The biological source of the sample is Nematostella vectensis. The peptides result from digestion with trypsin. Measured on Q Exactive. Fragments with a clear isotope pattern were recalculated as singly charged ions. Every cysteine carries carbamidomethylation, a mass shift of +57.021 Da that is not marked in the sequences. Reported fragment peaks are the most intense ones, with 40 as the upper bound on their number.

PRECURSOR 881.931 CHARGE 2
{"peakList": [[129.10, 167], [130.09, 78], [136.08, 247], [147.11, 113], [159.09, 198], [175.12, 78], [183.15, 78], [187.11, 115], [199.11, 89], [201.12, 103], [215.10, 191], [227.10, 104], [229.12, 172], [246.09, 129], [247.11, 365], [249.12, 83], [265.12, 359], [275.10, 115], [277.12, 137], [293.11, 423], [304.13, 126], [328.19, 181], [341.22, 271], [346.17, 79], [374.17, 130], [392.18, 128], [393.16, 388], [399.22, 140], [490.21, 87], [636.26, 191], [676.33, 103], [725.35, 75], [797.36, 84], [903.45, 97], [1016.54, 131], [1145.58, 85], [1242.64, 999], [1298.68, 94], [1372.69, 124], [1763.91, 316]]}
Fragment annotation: y1 +K (147.11), y5 (676.33), y7 +NI (903.45), y8 +L (1016.54), y9 +E (1145.58), y10 +P (1242.64), b2 +EY (293.11), b3 +V (392.18), y1-H2O (129.10), y1-NH3 (130.09), b2-H2O (275.10), b3-H2O (374.17), a2 (265.12), int(EP-CO) (199.11), int(VE-CO) (201.12), int(EP) (227.10), int(VE) (229.12), int(LNI) (341.22), immonium Y (136.08), immonium W (159.09)
First choice: EYVEPELNIDDLWK - 99%
Modified residues: none; Cleavages seen: 8 of 13; Protein: Suppressor of Ty 6 homolog (NEMVEDRAFT_v1g192816, A7SRR7); Position in protein: 229-242; Taxon: Nematostella vectensis; Stretches of unproven order: E1-Y2, N8-I9, D10-W13